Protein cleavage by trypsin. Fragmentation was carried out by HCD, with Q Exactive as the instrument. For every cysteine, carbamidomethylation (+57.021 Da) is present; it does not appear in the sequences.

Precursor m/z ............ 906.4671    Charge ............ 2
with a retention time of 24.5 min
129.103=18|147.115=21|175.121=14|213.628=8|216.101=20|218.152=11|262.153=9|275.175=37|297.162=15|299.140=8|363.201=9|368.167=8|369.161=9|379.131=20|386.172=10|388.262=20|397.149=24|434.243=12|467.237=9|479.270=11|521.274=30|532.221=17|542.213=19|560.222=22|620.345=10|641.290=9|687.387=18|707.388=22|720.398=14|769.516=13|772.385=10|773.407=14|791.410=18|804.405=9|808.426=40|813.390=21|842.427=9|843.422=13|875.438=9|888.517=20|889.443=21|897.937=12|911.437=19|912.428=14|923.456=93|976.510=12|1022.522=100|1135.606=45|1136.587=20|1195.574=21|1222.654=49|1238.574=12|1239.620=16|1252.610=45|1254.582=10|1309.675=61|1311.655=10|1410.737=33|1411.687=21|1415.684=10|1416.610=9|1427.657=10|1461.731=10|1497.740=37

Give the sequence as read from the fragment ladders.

The precursor's neutral mass is 1810.920 Da, given m/z 906.4671 and charge 2+.

Reading the y ions from the C-terminus, with water plus a proton (19.018) as the start:
y1 175.121: +156.103 = R
y2 262.153: +87.032 = S
y3 363.201: +101.048 = T
y4 434.243: +71.042 = A
y5 521.274: +87.031 = S
y6 620.345: +99.071 = V
y8 808.426: +188.081 = a gap, perhaps G + M, or S + T
y9 923.456: +115.030 = D
y10 1022.522: +99.066 = V
y11 1135.606: +113.084 = L/I
y12 1222.654: +87.048 = S
y13 1309.675: +87.021 = S
y14 1410.737: +101.062 = T
Delta (MH+ - last y): 401.19 = a gap, not read here

Partial sequence: <401.19>TSSLVD<188.081>VSATSR. Read L as L or I.

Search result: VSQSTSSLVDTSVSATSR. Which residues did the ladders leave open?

Gap 401.19 -> VSQS (401.191)
Gap 188.081 -> TS (188.080)
Its calculated mass is 1810.891 Da, and the precursor gives 1810.920.

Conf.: very high
What each peak is:
- y1, 175.12
- y2, 262.15
- b3-18, 297.16
- y3, 363.20
- y4, 434.24
- y5, 521.27
- y6, 620.35
- b8-18, 772.39
- y8-17, 791.41
- y16-18^2, 804.41
- y8, 808.43
- parent-17^2, 897.94
- y9, 923.46
- y10, 1022.52
- y11, 1135.61
- y12, 1222.65
- y13, 1309.68
- y14, 1410.74
- y15, 1497.74